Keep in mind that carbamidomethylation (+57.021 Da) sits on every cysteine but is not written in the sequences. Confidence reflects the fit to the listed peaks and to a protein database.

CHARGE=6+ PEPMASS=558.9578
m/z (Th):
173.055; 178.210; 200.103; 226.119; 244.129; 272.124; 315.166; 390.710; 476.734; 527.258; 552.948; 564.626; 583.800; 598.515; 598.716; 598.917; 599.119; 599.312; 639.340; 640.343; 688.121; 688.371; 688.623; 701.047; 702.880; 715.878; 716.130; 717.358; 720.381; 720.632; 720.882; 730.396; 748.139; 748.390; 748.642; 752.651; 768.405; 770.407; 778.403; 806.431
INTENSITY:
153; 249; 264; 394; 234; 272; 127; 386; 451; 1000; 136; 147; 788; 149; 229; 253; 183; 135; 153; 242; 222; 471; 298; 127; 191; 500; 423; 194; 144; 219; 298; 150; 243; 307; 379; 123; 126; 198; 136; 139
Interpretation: N[Deamidated]GVAQEPVHLDSPAIKHQFLLTGDTQGRYR, probability 0.90
Formula: C147H230N44O46
Precursor error: +0.6 ppm
Intensity explained: 36%
Peaks accounted for: b(2) = 173.06 | a(3) = 244.13 | b(3) = 272.12 | y(6)++ = 390.71 | y(8)++ = 476.73 | y(9)++ = 527.26 | y(14)+++ = 564.63 | y(10)++ = 583.80 | y(11)++ = 640.34 | y(18)+++ = 701.05 | y(20)+++ = 768.41

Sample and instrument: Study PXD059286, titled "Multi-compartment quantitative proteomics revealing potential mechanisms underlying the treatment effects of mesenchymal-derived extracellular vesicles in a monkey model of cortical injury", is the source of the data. The sample is from Macaca mulatta. High Select depletion of abundant plasma proteins, detergent-cocktail extraction, precipitation and on-pellet trypsin digestion (SEPOD); nano-LC on 65 cm CSH C18 column, 180 min gradient, Orbitrap Fusion Lumos DDA, 240k MS1, HCD MS2 in Orbitrap. Experimental condition: material: depleted plasma; health: cortical injury of primary motor cortex; time: 14 days after injury (before second infusion). The proteins were cleaved with trypsin. Acquisition: HCD on Orbitrap Fusion Lumos.